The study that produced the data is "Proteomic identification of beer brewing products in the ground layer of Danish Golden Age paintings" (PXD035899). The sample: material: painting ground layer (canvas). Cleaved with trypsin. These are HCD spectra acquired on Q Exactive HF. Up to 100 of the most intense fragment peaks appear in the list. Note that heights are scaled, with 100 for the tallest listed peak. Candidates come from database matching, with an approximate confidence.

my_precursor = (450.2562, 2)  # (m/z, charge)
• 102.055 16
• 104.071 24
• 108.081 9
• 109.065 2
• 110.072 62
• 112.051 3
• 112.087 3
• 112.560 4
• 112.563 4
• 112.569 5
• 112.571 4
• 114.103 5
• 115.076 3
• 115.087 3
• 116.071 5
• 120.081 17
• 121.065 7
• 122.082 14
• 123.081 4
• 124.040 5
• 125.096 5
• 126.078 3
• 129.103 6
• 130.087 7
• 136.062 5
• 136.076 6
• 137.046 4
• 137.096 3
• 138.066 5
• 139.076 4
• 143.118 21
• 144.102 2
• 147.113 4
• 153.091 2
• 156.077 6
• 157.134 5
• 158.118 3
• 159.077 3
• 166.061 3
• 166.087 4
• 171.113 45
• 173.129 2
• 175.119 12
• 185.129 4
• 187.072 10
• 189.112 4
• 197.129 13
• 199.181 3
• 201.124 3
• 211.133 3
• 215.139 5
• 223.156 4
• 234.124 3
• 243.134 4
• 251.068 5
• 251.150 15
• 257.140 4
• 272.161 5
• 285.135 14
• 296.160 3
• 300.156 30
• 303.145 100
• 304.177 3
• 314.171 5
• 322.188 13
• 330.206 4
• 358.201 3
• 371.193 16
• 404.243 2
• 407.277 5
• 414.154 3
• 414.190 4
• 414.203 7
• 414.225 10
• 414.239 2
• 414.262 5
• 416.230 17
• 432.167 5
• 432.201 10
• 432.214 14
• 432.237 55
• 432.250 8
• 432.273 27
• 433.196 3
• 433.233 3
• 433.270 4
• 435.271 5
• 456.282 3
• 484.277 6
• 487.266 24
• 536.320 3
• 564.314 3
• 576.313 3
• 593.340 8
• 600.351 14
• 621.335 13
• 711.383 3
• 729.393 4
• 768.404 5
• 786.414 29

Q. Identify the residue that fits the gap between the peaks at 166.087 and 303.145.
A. Subtraction gives 137.058, which matches the residue mass of histidine (H) (137.059).

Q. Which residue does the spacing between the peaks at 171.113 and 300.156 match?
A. Taking the difference yields 129.043, in agreement with glutamate (E), residue mass 129.043.

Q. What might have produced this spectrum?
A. LGEIALHF (0.99)

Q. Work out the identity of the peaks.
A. immonium E 102.055, immonium H 110.072, immonium F 120.081, a2+ 143.118, int(IA-CO) 157.134, int(GE-CO) 159.077, y1+ 166.087, b2+ 171.113, int(IA) 185.129, int(GE) 187.072, int(EI-CO) 215.139, int(LH-CO) 223.156, int(EI) 243.134, int(LH) 251.150, a3+ 272.161, y2-H2O+ 285.135, int(EIA-H2O) 296.160, b3+ 300.156, y2+ 303.145, int(EIA) 314.171, int(ALH) 322.188, int(GEIA) 371.193, y3+ 416.230, int(IALH) 435.271, a5+ 456.282, b5+ 484.277, y4+ 487.266, y5+ 600.351, y6-H2O+ 711.383, y6+ 729.393, y7-H2O+ 768.404, y7+ 786.414

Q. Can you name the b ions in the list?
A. b2, b3 and b5.

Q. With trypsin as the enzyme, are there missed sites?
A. No missed sites.